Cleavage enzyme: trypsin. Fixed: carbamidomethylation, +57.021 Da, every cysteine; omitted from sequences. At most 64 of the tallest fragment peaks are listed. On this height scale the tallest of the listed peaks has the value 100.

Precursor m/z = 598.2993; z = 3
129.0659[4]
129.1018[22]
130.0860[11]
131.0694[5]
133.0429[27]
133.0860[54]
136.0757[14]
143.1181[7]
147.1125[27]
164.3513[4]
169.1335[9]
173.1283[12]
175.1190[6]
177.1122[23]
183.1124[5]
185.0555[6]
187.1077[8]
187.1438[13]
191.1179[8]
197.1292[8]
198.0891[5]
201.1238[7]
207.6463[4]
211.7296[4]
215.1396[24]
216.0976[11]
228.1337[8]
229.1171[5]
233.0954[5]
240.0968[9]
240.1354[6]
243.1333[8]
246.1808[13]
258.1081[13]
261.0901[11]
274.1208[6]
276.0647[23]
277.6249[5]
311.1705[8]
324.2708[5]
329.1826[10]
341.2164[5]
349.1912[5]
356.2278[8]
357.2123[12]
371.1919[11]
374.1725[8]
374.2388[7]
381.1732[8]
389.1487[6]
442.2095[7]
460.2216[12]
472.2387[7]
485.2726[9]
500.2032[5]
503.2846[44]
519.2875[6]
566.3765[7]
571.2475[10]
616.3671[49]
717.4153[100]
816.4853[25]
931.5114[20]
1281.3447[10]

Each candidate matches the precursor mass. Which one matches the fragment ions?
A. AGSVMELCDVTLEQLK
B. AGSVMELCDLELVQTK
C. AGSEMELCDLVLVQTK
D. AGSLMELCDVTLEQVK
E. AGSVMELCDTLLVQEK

Choose D, AGSLMELCDVTLEQVK.

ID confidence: confident
Fragment ions: y6 717.42, y5 616.37, y4 503.28, y1 147.11, Imm-C(cam) 133.04, y7 816.49, internal-TL 215.14, internal-CD 276.06, y1-H2O 129.10, y8 931.51, internal-TL-CO 187.14, y2 246.18, internal-EQ 258.11, internal-SL-CO 173.13, b5 460.22, y3-NH3 357.21, internal-LEQ 371.19, b3 216.10, internal-ME 261.09, y1-NH3 130.09, b4 329.18, b6-H2O 571.25, y4-H2O 485.27, internal-EQ-H2O 240.10, y3-H2O 356.23, internal-QV 228.13, internal-LME 374.17, b4-H2O 311.17, internal-EL 243.13, internal-TL-H2O 197.13, y3 374.24, internal-SL 201.12, b5-H2O 442.21, internal-TLEQ 472.24, internal-LCD 389.15, internal-LC 274.12, internal-SL-H2O 183.11, internal-ME-CO 233.10, b3-H2O 198.09, b2 129.07